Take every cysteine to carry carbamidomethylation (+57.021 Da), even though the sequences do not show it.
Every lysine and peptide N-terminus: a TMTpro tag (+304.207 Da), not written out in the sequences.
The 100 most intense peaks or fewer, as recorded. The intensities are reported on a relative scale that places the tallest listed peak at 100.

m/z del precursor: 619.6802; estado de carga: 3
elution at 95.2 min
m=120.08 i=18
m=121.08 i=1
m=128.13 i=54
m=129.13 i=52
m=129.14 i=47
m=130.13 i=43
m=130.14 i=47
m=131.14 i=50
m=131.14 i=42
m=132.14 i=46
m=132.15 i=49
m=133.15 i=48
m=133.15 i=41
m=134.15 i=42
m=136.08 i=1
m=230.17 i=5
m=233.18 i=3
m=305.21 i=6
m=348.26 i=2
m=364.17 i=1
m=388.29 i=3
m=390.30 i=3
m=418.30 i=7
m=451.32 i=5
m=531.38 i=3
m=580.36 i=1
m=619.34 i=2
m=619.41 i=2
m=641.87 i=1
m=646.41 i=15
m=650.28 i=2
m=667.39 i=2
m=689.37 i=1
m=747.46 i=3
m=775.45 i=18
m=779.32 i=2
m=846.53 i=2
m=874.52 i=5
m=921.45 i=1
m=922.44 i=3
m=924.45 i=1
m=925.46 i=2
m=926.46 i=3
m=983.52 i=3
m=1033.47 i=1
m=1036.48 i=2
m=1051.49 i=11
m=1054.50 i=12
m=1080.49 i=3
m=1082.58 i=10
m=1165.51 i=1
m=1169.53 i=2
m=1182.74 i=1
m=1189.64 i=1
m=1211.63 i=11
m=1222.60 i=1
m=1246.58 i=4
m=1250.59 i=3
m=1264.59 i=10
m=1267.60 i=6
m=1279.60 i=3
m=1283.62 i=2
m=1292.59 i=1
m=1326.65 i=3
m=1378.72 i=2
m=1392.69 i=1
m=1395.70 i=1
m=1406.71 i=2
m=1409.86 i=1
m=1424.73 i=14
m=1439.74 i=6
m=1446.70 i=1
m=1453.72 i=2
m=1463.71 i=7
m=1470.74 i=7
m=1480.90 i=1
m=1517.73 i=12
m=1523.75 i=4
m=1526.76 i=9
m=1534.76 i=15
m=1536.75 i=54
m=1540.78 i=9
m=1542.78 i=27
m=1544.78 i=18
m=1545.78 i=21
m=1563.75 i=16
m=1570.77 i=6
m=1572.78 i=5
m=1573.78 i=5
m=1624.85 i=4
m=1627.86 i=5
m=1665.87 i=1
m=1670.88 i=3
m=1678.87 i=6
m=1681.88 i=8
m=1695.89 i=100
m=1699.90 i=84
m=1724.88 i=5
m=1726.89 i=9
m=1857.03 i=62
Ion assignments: 451.32 [y1+] | 689.37 [y3+] | 983.52 [y5+] | 1082.58 [y6+] | 1211.63 [y7+] | 1326.65 [y8+] | 1439.74 [y9+] | 418.30 [b1+] | 531.38 [b2+] | 646.41 [b3+] | 775.45 [b4+] | 874.52 [b5+] | 1406.71 [b9+] | 390.30 [a1+] | 747.46 [a4+] | 846.53 [a5+] | 1378.72 [a9+] | 1857.03 [parent+] | 120.08 [immonium F] | 305.21 [intact tag] | 128.13 [reporter] | 129.13 [reporter] | 129.14 [reporter] | 130.13 [reporter] | 130.14 [reporter] | 131.14 [reporter] | 131.14 [reporter] | 132.14 [reporter] | 132.15 [reporter] | 133.15 [reporter] | 133.15 [reporter] | 134.15 [reporter] | 121.08 [immonium F iso1]
Potential peptides: {"LLDEVFFSEK + a sodium ion in place of a proton (+21.982 Da) (site open)": "tentative"}
Neutral mass: 1856.019 Da

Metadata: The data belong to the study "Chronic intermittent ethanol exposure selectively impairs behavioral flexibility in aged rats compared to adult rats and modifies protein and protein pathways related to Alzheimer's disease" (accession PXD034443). This sample is of Rattus norvegicus origin. Conditions of this sample: material: hippocampus; time: aged (70 weeks old at start); tmt mix: ethanol gavage and water gavage rats; fraction: 7. Proteins were subjected to digestion with trypsin. MS instrument: Q Exactive HF.